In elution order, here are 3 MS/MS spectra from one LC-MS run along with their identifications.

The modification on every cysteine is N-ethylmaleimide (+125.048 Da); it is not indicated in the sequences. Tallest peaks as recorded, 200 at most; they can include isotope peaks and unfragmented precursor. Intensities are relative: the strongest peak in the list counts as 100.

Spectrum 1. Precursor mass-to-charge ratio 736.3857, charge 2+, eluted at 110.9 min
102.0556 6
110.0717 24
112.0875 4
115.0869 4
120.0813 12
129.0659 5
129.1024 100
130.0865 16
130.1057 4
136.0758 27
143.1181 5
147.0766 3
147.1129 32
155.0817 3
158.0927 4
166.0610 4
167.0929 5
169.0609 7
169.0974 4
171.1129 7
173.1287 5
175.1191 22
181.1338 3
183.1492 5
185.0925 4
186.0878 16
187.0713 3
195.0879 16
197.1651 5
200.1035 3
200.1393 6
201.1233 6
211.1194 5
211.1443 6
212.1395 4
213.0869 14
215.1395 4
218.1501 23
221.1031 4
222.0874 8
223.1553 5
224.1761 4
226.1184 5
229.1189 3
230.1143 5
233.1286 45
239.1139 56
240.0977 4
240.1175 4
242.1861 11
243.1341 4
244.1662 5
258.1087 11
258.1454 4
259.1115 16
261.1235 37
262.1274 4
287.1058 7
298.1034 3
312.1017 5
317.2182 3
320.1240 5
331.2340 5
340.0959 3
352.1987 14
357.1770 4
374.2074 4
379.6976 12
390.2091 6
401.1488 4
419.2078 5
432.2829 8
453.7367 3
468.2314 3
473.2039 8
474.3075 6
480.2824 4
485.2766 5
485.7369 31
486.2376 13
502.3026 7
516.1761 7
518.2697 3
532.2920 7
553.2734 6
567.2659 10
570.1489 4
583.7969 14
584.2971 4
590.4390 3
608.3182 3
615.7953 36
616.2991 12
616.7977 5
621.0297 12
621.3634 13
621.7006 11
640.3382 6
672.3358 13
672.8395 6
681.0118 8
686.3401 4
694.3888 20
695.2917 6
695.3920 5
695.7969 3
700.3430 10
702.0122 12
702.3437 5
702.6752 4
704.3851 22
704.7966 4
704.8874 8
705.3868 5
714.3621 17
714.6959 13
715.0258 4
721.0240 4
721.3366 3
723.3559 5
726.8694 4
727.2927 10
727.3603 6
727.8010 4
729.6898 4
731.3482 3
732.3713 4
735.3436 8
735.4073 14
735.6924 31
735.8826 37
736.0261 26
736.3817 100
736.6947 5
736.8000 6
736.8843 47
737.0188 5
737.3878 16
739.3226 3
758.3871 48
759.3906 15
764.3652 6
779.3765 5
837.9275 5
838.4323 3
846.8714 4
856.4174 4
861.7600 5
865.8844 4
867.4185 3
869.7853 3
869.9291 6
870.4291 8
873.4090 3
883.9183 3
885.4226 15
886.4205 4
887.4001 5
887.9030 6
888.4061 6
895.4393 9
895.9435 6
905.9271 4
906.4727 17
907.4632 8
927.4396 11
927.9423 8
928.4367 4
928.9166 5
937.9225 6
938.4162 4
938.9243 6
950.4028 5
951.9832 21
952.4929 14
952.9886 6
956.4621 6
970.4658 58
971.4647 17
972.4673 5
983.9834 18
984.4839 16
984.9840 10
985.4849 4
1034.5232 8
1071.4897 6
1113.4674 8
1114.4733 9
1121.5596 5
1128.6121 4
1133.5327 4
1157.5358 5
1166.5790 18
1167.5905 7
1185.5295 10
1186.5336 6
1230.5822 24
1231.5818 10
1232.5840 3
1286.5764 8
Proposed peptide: KLPYPDPELPM(ox)R (0.99)
Modifications: oxidation on M11 | Formula: C67H106N16O19S | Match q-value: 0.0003 | Protein match: Ubiquitin carboxyl-terminal hydrolase (Usp5, Q9VZU7) | Taxon: Drosophila melanogaster | Neutral mass: 1470.757 Da
Peak labels:
102.0556	E immonium
112.0875	R-NH3 immonium
136.0758	Y immonium
158.0927	y1-NH3
175.1191	y1
224.1761	b2-H2O
242.1861	b2
374.2074	LPY internal
379.6976	y6++
419.2078	y3
453.7367	y8-CH4SO++
473.2039	PYPD internal
474.3075	a4
485.2766	b4-NH3
485.7369	y8++
486.2376	y8++ isotope
502.3026	b4
532.2920	y4
567.2659	y9++
583.7969	y10-CH4SO++
584.2971	y10-CH4SO++ isotope
615.7953	y10++
616.2991	y10++ isotope
616.7977	y10++ 2nd isotope
640.3382	y11-CH4SO++
672.3358	y11++
672.8395	y11++ isotope
694.3888	y6-CH4SO
695.3920	y6-CH4SO isotope
704.3851	p-CH4SO++
704.8874	p-CH4SO++ isotope
705.3868	p-CH4SO++ 2nd isotope
736.3817	p++
736.8843	p++ isotope
737.3878	p++ 2nd isotope
758.3871	y6
759.3906	y6 isotope
873.4090	y7
906.4727	y8-CH4SO
970.4658	y8
971.4647	y8 isotope
972.4673	y8 2nd isotope
1133.5327	y9
1166.5790	y10-CH4SO
1167.5905	y10-CH4SO isotope
1230.5822	y10
1231.5818	y10 isotope
1232.5840	y10 2nd isotope

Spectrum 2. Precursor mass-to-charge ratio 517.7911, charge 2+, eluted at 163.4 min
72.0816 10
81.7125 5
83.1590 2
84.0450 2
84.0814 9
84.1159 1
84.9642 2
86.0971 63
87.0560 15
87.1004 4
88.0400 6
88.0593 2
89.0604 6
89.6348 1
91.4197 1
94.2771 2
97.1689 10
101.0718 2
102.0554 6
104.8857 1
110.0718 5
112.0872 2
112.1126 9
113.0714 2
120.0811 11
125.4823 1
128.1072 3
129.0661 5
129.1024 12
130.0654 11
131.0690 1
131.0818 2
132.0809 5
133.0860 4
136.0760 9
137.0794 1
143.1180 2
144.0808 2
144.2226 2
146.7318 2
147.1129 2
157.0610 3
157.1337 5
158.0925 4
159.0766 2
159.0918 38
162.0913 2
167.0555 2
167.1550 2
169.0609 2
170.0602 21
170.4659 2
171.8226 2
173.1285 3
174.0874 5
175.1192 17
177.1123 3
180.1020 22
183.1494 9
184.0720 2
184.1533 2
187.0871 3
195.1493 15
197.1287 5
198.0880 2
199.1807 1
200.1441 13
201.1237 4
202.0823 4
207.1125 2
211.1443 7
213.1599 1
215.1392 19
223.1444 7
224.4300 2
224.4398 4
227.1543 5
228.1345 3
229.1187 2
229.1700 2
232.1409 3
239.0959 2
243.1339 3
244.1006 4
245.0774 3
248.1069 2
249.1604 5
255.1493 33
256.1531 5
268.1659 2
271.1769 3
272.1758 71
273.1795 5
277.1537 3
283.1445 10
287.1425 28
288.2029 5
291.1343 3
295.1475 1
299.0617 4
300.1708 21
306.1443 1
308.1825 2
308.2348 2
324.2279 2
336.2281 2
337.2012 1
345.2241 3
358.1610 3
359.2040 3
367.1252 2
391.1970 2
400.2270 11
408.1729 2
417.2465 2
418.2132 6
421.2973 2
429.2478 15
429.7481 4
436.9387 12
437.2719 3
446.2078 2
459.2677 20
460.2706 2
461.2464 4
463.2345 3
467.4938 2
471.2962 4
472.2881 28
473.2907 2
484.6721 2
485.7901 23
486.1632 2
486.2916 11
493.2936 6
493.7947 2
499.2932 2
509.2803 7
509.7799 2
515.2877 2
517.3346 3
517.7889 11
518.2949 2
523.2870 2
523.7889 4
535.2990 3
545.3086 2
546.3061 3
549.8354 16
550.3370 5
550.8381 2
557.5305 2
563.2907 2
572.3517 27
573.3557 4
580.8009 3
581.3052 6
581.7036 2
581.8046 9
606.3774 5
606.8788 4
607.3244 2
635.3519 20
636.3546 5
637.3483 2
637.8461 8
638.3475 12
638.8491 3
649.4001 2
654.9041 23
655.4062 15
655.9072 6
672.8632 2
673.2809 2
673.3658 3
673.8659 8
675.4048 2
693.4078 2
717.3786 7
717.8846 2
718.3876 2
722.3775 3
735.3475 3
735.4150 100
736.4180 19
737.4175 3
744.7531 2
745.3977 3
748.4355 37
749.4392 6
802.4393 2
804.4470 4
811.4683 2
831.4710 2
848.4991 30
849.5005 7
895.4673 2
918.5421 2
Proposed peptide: WLYINIGR (0.99)
Modifications: none | Formula: C50H75N13O11 | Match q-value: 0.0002 | Protein match: HECT-type E3 ubiquitin transferase (HUWE1, X2JF73) | Taxon: Drosophila melanogaster | Neutral mass: 1033.568 Da
Peak labels:
86.0971	L/I immonium
87.0560	N immonium
87.1004	L/I immonium isotope
88.0593	N immonium isotope
112.0872	R-NH3 immonium
136.0760	Y immonium
137.0794	Y immonium isotope
158.0925	y1-NH3
159.0918	W immonium
175.1192	y1
232.1409	y2
272.1758	a2
273.1795	a2 isotope
300.1708	b2
345.2241	y3
391.1970	YIN internal
459.2677	y4
460.2706	y4 isotope
463.2345	b3
509.2803	p-NH3++
509.7799	p-NH3++ isotope
517.7889	p++
518.2949	p++ isotope
572.3517	y5
573.3557	y5 isotope
735.4150	y6
736.4180	y6 isotope
737.4175	y6 2nd isotope
831.4710	y7-NH3
848.4991	y7
849.5005	y7 isotope

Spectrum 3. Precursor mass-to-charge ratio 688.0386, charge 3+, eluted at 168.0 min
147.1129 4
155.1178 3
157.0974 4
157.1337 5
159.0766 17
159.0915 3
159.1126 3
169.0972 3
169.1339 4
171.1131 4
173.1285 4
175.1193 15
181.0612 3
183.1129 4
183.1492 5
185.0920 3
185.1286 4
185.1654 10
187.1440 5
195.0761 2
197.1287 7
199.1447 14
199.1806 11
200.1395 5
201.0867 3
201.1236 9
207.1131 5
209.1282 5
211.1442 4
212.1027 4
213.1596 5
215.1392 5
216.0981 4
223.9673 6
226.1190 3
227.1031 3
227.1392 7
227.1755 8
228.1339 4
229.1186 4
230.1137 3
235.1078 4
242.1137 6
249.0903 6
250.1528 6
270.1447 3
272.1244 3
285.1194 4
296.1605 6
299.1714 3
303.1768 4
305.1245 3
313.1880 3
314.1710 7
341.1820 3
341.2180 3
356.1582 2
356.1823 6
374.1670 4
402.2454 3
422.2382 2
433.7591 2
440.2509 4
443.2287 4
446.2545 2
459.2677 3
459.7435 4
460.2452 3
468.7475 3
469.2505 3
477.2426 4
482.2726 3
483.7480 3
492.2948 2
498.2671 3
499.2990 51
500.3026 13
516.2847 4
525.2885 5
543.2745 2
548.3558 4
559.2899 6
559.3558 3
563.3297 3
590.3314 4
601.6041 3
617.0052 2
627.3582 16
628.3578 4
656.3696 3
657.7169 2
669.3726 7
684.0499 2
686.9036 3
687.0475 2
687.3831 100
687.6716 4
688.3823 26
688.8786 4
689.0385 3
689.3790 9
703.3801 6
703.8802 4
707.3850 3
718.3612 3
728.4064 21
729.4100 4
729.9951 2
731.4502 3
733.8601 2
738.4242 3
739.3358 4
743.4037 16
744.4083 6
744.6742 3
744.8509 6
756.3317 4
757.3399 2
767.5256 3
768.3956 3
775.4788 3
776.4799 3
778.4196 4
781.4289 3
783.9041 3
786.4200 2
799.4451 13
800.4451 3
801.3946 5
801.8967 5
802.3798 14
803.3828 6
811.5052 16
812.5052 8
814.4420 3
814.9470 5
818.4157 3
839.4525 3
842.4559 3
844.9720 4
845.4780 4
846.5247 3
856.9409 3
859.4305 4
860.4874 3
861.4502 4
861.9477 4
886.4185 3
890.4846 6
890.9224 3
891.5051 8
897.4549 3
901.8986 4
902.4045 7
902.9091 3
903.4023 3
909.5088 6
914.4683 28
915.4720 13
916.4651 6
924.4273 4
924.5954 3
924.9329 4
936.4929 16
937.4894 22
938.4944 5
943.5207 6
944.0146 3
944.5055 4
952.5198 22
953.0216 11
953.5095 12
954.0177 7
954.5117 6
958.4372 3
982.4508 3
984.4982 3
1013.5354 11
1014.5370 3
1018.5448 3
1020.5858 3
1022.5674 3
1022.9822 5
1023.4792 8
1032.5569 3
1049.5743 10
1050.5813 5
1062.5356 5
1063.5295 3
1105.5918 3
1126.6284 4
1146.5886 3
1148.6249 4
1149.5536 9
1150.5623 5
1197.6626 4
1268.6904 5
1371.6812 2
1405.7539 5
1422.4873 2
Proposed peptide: SASGAGLIHAAIVDATQPVQR (0.99)
Modifications: none | Formula: C88H148N28O29 | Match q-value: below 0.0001 | Neutral mass: 2061.094 Da
Peak labels:
157.1337	AI-CO internal
159.0766	b2
169.1339	PV-CO internal
171.1131	GL internal
175.1193	y1
185.1286	AI internal
185.1654	IV-CO internal
197.1287	PV internal
199.1806	LI-CO internal
200.1395	VQ-CO internal
212.1027	TQ-H2O internal
213.1596	IV internal
216.0981	ASG internal
226.1190	QP internal
227.1755	LI internal
228.1339	VQ internal
230.1137	TQ internal
250.1528	y4++
285.1194	b4-H2O
299.1714	GAGL internal
303.1768	y2
356.1582	b5-H2O
374.1670	b5
402.2454	y3
459.7435	b11-H2O++
460.2452	b11-H2O++ isotope
468.7475	b11++
469.2505	b11++ isotope
482.2726	y4-NH3
498.2671	y9-H2O++
499.2990	y4
500.3026	y4 isotope
516.2847	b12-H2O++
525.2885	b12++
590.3314	y11-H2O++
627.3582	y5
628.3578	y5 isotope
703.3801	y13++
703.8802	y13++ isotope
728.4064	y6
729.4100	y6 isotope
781.4289	y7-H2O
799.4451	y7
800.4451	y7 isotope
844.9720	y16++
845.4780	y16++ isotope
914.4683	y8
915.4720	y8 isotope
936.4929	b11
943.5207	y19-H2O++
944.0146	y19-H2O++ isotope
944.5055	b20++
952.5198	y19++
953.0216	y19++ isotope
1013.5354	y9
1014.5370	y9 isotope
1049.5743	b12
1050.5813	b12 isotope
1126.6284	y10
1197.6626	y11
1268.6904	y12
1405.7539	y13

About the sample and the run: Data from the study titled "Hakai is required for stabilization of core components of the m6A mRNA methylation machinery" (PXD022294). Organism(s): Drosophila melanogaster. Sample conditions: strain: S2R+; material: cells; genotype: control knockdown (lacZ dsRNA). For digestion, trypsin was used. Acquired on Q Exactive Plus with HCD.